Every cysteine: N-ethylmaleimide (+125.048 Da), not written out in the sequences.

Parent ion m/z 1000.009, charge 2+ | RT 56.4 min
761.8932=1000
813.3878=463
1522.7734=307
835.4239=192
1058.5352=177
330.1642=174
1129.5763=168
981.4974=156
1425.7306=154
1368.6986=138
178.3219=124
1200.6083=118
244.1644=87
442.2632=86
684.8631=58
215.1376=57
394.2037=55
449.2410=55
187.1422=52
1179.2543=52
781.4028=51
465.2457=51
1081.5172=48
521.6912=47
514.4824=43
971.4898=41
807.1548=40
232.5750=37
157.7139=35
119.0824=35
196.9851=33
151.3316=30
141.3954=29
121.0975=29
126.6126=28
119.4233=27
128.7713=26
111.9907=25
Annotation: 187.1422 (a2) | 215.1376 (b2) | 244.1644 (y2) | 330.1642 (b3) | 394.2037 (int. PGPAA) | 442.2632 (y4) | 465.2457 (int. PGPAAA) | 684.8631 (y15++) | 761.8932 (y17++) | 835.4239 (y18++) | 1058.5352 (y11) | 1129.5763 (y12) | 1200.6083 (y13) | 1368.6986 (y15) | 1425.7306 (y16) | 1522.7734 (y17)
Shortlist:
1. TLDFPGPAAASTSAAAQPTPK (prob. 99%)
PTMs: none
Backbone bonds with an ion: 10 of 20
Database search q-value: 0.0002
Neutral mass: 1998.003 Da

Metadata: The study covers Yarrowia lipolytica and Rhodotorula toruloides. The digest was prepared with trypsin. MS2 fragmentation method: HCD.